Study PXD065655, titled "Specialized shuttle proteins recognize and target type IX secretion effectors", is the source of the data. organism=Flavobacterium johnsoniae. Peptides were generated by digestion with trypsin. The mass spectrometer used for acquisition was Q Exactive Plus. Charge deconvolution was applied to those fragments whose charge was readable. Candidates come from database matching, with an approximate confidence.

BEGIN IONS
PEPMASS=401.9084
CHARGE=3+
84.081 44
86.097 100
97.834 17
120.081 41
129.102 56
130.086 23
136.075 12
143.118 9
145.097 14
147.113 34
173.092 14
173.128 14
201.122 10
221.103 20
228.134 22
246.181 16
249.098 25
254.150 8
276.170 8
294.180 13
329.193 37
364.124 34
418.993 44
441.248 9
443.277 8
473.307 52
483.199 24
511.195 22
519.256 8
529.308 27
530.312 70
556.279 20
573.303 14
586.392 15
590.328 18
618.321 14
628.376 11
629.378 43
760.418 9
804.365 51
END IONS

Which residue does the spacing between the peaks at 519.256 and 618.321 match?
Delta = 99.065; match: valine (V) (residue mass 99.068).

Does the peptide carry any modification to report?
The answer is no.

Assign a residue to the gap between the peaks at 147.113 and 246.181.
Measured gap 99.068 versus residue mass 99.068: a match to valine (V).

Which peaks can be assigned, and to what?
147.11 is y1 +K, 246.18 is y2 +V, 473.31 is y4 +VQ, 586.39 is y5 +I, 276.17 is b2 +FK, 519.26 is b4 +EN, 618.32 is b5 +V, 529.31 is b9++, 129.10 is y1-H2O, 130.09 is y1-NH3, 590.33 is a5, 84.08 is immonium K-NH3, 86.10 is immonium L/I, 120.08 is immonium F

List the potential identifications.
1. FKENVIVQVK (99%)

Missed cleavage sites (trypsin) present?
Number missed: 1, directly after K2.